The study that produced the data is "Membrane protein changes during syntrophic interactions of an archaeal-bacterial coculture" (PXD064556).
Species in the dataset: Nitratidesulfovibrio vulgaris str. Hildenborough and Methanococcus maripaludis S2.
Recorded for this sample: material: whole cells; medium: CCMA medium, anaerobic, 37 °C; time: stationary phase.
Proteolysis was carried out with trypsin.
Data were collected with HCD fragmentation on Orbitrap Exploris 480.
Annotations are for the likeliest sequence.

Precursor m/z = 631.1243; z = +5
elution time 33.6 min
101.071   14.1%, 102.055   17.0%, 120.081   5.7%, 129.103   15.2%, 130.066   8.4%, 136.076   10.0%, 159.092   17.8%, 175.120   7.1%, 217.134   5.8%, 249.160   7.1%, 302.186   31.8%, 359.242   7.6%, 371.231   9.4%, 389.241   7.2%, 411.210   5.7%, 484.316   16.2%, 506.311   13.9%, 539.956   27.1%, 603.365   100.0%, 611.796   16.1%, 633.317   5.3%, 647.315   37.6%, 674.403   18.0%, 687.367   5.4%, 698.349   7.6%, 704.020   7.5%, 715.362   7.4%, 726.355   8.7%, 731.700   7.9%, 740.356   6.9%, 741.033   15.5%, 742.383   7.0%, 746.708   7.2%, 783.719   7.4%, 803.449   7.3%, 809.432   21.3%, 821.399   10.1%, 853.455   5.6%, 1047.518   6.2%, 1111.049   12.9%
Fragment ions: 175.120 = y1 | 359.242 = y3 | 506.311 = y4 | 603.365 = y5 | 302.186 = y5²⁺ | 674.403 = y6 | 803.449 = y7 | 411.210 = b7²⁺ | 611.796 = b10²⁺ | 647.315 = b11²⁺ | 740.356 = b12²⁺ | 698.349 = b18³⁺ | 1111.049 = b19²⁺ | 741.033 = b19³⁺ | 783.719 = b20³⁺ | 101.071 = immonium Q | 102.055 = immonium E | 120.081 = immonium F | 159.092 = immonium W
Assignment: PAMHRLDWTNAWTGRLEGQQEAPFALR (prob. 90%)
Modifications: none; Elemental formula: C140H211N43O39S; Bond coverage: 12 of 26; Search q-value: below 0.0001; Source protein: Glucose-6-phosphate isomerase (pgi, Q725H4); Position in protein: 2-28; Organism: Nitratidesulfovibrio vulgaris; Neutral mass: 3150.585 Da; Order taken from the database: P1-D7, W8-N10, T13-G18, A25-L26